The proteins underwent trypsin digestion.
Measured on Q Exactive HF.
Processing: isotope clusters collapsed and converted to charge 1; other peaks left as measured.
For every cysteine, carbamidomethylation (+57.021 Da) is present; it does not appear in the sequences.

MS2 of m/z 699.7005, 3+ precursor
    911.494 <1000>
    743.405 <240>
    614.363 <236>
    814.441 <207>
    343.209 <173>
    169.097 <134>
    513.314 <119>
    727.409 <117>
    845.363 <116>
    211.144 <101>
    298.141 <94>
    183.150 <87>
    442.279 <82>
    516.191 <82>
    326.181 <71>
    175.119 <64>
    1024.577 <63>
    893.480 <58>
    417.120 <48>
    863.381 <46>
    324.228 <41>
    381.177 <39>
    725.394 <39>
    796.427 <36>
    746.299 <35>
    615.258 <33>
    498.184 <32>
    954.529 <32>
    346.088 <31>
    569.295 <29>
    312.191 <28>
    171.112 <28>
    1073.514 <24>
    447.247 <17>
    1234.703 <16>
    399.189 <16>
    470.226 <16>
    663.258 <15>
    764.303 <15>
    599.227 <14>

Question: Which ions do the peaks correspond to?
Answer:
175.119: y1
343.209: y3
442.279: y4
513.314: y5
614.363: y6
743.405: y7
814.441: y8
911.494: y9
1024.577: y10
1234.703: y12
171.112: b2
516.191: b5
615.258: b6
863.381: b8
1073.514: b10
326.181: y3-NH3
725.394: y7-H2O
796.427: y8-H2O
893.480: y9-H2O
447.247: y9-H2O 2+
498.184: b5-H2O
845.363: b8-H2O
169.097: PA internal
183.150: PI-CO internal
211.144: PI internal
298.141: PAE internal
312.191: TPI internal
324.228: PII internal
346.088: DDD internal
399.189: PAET internal
470.226: PAETA internal
569.295: PAETAV internal

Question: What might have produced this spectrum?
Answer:
* VADDDVFTPIIPAETAVPAR (confidence 99%)